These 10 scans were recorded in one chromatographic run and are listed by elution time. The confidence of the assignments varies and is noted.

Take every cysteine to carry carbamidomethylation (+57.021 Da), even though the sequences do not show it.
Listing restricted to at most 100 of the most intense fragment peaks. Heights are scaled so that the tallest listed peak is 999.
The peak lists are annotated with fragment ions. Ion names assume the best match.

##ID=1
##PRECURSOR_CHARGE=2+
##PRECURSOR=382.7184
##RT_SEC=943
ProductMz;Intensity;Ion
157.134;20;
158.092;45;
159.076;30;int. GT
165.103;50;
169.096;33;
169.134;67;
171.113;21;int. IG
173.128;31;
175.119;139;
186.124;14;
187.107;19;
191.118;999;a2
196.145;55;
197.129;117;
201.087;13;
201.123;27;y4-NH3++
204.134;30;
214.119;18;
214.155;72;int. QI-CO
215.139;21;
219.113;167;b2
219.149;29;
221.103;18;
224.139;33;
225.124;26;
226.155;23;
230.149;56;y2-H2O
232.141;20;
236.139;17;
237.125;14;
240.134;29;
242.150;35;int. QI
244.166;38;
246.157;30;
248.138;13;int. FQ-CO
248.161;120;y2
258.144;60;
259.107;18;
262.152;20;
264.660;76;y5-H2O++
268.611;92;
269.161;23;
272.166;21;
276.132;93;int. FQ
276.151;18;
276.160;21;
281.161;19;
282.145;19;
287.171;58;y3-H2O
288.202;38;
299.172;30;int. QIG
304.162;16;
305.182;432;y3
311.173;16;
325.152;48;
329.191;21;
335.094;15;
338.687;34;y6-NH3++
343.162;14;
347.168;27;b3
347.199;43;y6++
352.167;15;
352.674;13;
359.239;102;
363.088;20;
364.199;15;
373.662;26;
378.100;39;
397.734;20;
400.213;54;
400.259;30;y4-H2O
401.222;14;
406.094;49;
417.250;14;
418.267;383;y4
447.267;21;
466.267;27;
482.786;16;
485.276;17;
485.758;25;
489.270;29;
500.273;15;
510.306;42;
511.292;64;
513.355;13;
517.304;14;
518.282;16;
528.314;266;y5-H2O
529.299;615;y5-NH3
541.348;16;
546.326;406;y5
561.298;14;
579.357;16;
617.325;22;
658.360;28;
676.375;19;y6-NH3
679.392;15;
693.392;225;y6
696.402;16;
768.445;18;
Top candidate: AFQIGTK - 75%; AFQLGTK - 25%

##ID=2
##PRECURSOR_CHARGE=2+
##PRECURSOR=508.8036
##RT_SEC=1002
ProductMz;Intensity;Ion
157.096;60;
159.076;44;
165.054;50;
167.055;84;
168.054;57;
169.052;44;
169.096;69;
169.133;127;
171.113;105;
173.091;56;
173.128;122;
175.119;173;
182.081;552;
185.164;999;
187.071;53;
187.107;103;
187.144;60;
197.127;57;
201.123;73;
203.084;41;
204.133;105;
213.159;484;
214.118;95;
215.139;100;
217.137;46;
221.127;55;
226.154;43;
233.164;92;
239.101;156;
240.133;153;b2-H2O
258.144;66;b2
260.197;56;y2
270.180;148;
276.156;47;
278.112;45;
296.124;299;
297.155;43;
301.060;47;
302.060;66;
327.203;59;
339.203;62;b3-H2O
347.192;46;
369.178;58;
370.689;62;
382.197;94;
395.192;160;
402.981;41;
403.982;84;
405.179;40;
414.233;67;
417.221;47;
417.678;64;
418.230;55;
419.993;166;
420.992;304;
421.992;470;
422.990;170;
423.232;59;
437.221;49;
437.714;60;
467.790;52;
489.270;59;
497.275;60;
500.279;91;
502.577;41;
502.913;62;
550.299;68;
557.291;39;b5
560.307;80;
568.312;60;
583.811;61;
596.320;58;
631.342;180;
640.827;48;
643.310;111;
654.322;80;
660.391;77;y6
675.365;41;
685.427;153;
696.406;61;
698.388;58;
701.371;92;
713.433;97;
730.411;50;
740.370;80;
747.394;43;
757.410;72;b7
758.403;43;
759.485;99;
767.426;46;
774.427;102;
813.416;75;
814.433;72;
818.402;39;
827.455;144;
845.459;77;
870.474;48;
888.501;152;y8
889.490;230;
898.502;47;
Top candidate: KEVAELSLK - 90%
Intensity explained: 6% | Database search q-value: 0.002

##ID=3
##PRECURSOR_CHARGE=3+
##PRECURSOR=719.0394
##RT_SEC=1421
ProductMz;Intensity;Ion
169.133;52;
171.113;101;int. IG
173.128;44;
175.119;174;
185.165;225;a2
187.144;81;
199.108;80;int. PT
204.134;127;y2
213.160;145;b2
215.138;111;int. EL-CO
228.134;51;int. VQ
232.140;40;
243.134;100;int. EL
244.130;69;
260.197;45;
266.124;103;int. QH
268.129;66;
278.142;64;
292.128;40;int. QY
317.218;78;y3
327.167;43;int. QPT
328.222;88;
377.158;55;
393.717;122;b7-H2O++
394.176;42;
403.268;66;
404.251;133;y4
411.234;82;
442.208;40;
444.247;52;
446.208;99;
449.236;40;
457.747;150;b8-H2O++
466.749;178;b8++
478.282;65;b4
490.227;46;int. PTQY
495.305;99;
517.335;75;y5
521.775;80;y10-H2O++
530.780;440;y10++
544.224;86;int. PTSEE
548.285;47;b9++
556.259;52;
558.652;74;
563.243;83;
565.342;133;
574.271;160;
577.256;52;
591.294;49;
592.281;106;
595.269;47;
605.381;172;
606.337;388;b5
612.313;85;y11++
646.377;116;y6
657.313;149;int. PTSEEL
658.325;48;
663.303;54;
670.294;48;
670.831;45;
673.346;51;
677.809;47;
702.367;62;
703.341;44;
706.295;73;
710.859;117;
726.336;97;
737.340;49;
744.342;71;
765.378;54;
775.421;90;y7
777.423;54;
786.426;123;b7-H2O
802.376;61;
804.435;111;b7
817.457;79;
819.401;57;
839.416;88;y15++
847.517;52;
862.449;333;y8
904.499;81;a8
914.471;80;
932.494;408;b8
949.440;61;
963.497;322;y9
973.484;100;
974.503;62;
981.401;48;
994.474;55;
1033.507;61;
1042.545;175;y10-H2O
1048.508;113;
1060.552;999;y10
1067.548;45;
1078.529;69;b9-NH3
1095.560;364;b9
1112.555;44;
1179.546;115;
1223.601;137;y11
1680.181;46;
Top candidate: LVQHQPTQYPTSEELSIGK - 99%
Intensity explained: 61% | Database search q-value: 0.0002

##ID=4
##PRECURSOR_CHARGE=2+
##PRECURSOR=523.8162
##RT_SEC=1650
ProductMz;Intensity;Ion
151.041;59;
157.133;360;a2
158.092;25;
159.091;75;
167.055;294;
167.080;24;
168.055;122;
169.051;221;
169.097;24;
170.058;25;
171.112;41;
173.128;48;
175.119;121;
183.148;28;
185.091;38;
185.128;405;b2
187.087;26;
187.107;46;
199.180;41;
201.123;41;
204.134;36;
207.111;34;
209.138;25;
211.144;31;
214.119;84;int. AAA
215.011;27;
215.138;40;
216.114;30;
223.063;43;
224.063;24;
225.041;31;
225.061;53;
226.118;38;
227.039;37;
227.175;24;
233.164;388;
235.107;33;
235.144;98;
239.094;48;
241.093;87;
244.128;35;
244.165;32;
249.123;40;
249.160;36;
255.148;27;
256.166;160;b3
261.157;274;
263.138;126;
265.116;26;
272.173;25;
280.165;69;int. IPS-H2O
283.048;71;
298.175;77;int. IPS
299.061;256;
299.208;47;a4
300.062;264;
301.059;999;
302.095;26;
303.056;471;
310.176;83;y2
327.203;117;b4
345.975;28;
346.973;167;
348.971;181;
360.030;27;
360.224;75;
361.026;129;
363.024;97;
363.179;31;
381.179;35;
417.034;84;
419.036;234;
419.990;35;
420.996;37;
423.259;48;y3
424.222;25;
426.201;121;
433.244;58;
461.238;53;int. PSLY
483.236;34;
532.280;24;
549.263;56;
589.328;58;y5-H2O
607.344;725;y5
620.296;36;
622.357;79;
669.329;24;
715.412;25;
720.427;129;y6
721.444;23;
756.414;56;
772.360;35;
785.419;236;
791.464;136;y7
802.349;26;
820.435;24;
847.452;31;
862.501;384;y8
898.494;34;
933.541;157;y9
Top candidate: LAAAIPSLYK - 99%
Intensity explained: 30% | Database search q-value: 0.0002

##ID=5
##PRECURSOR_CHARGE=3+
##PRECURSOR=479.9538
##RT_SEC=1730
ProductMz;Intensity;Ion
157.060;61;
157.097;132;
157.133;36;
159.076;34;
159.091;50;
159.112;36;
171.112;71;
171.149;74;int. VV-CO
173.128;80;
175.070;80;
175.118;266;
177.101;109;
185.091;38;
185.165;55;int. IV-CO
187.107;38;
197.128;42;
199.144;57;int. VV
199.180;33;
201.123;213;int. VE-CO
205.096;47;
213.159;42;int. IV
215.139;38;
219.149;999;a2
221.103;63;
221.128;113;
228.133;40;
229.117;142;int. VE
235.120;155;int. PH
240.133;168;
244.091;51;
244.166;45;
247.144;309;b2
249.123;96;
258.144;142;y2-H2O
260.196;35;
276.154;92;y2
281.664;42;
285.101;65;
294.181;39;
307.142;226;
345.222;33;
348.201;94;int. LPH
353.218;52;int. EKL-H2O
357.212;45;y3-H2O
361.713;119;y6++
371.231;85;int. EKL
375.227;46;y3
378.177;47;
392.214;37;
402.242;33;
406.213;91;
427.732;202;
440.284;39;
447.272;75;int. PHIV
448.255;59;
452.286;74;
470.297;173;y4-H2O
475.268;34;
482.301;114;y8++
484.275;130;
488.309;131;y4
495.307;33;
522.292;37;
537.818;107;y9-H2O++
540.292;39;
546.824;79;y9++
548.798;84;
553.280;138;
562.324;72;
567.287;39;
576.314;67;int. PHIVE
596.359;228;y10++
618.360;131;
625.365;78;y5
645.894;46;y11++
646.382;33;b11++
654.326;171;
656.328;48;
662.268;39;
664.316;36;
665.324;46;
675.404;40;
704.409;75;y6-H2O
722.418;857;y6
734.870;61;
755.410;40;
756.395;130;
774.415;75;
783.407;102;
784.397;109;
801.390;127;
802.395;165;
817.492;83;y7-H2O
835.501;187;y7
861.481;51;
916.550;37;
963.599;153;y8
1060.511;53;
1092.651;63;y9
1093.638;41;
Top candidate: FVVEKLPHIVEK - 99%
Intensity explained: 52% | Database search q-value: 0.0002

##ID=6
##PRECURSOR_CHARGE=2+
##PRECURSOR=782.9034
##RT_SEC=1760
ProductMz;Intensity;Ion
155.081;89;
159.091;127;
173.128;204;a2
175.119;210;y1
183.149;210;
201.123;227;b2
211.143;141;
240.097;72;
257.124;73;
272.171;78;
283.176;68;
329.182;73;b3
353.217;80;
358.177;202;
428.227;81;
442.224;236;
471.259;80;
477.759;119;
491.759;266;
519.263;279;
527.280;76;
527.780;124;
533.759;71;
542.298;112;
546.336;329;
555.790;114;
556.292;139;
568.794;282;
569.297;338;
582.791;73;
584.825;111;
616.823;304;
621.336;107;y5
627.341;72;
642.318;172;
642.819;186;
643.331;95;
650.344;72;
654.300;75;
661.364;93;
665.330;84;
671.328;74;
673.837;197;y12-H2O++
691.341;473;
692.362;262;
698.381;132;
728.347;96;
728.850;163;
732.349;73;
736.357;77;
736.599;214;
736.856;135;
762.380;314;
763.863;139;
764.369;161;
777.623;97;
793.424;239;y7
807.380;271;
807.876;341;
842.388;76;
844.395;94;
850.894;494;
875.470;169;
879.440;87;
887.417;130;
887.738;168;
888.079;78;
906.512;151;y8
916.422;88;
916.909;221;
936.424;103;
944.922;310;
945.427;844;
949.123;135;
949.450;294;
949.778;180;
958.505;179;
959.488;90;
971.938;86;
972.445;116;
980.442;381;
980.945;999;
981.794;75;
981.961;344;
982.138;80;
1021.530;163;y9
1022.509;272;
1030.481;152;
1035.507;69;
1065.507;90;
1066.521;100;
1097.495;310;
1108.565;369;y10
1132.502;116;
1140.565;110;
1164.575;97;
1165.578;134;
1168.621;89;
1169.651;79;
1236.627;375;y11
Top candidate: SLQQSDLTATMLTR - 90%
Intensity explained: 13% | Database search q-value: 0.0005

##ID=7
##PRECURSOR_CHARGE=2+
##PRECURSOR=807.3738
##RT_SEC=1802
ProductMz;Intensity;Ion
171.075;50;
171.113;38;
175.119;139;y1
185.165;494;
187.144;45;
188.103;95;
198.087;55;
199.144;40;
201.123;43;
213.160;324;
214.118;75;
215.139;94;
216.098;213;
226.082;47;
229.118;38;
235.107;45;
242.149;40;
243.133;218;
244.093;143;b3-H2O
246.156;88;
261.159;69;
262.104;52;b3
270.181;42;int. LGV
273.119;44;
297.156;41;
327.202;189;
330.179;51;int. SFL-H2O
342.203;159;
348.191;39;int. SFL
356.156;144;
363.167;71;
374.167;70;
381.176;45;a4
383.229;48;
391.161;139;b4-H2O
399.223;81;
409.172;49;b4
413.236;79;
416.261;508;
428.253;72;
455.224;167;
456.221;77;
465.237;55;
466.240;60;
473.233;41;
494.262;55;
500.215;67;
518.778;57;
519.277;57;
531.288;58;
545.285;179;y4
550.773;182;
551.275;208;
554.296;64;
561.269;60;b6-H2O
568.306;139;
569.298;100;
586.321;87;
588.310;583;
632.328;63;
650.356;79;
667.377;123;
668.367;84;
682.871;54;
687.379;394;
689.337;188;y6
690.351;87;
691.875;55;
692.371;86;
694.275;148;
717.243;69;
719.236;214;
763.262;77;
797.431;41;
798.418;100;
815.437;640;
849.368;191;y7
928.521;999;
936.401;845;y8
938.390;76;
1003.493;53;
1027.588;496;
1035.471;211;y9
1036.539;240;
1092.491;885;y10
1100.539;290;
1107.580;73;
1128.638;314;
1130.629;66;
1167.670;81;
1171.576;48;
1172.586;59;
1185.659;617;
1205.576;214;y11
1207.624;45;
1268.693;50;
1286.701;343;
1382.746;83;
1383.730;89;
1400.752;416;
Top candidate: SSSFLGVSCGSPLCR - 99%
Intensity explained: 22% | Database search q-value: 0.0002
Likely interfering peptide: IVNTGTVLQVGDGIAR, 2+, precursor 806.96. Ions: b2 213.160, y2 246.156, b3 327.202, y4 416.261, b4 428.253, y5 531.288, b6 586.321, y6 588.310, y7 687.379, y8 815.437, y9 928.521, y10 1027.588, y11 1128.638, y12 1185.659, y13 1286.701, y14 1400.752

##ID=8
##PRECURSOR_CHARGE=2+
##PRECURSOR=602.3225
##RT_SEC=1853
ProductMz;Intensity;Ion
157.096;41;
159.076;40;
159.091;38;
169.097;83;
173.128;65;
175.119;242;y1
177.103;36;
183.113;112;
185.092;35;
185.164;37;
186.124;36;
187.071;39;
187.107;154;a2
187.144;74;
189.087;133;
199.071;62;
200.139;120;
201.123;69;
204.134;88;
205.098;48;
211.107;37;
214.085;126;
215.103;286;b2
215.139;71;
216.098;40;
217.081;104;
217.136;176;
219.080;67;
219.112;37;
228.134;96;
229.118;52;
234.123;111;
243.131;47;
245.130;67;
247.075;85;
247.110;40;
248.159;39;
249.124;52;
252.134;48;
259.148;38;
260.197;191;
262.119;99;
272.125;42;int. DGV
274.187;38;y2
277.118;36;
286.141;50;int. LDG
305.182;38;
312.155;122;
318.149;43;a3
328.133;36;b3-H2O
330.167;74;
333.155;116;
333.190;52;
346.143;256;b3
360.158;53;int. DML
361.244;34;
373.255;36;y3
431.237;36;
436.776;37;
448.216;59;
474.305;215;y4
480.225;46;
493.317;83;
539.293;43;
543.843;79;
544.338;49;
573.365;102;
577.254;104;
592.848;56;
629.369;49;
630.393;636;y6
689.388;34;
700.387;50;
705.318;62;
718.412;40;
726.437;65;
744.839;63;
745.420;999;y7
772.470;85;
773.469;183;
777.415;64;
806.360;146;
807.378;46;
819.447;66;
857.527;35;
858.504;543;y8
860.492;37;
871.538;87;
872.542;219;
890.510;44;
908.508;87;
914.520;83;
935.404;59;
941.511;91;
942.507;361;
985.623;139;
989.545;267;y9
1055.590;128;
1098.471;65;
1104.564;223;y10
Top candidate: VDMLDGVTVVR - 99%
Intensity explained: 39% | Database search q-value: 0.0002

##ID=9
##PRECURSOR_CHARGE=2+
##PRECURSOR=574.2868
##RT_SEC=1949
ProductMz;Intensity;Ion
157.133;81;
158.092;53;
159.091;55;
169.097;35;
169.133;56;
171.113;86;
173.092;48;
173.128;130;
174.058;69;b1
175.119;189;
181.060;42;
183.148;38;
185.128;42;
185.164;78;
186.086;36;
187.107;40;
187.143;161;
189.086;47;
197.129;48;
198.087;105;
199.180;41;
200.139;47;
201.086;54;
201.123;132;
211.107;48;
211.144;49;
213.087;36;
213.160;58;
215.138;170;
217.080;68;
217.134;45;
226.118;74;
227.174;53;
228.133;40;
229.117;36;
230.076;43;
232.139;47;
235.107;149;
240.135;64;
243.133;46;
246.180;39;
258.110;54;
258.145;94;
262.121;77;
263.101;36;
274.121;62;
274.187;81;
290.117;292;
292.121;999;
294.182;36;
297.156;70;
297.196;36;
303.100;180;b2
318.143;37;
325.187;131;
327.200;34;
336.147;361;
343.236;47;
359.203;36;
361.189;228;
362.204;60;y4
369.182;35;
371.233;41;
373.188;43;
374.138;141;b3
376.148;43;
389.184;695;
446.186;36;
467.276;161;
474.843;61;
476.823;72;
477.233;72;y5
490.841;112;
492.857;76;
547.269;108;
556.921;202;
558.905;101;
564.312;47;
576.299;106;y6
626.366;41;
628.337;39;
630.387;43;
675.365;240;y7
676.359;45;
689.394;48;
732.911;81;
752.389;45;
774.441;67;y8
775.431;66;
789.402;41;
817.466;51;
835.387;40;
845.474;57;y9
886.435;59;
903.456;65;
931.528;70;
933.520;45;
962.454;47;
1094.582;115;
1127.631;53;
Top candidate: (ac)-MEAVVVDAGSK - 90%
Intensity explained: 11% | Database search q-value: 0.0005

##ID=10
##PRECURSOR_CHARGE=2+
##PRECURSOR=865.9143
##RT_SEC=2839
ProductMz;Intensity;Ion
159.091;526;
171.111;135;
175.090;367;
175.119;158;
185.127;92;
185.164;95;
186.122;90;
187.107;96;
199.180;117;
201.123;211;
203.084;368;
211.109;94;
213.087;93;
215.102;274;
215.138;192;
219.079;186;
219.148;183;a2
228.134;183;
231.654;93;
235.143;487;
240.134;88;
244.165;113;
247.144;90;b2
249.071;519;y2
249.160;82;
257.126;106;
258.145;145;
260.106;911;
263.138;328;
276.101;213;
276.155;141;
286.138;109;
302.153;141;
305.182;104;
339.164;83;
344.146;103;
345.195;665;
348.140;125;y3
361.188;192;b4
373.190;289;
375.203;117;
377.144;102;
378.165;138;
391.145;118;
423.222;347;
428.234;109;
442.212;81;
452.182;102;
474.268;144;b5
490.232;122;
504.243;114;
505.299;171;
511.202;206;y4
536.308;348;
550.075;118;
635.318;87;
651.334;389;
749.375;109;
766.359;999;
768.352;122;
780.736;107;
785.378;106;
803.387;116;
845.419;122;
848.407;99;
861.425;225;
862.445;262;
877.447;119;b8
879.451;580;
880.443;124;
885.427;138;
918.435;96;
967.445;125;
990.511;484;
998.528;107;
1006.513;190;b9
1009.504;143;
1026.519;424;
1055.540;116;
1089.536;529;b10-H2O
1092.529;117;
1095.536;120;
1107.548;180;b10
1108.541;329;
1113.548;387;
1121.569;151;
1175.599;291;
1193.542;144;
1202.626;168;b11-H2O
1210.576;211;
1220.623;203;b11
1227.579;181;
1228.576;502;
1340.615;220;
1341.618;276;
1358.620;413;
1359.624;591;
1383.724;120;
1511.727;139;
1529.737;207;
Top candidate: VFGGLFQQETIYVDD - 90%
Intensity explained: 13% | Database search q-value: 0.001

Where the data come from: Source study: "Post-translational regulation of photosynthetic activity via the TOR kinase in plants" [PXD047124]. Origin (species): Nicotiana benthamiana. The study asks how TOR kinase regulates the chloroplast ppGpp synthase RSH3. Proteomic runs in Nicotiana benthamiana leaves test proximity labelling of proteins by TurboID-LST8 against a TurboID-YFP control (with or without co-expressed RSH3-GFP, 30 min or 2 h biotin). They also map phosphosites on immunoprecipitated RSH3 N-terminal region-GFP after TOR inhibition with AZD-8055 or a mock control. Conditions of this sample: material: leaf. The digesting enzyme was trypsin. Fragment spectra were generated by HCD and measured on Q Exactive.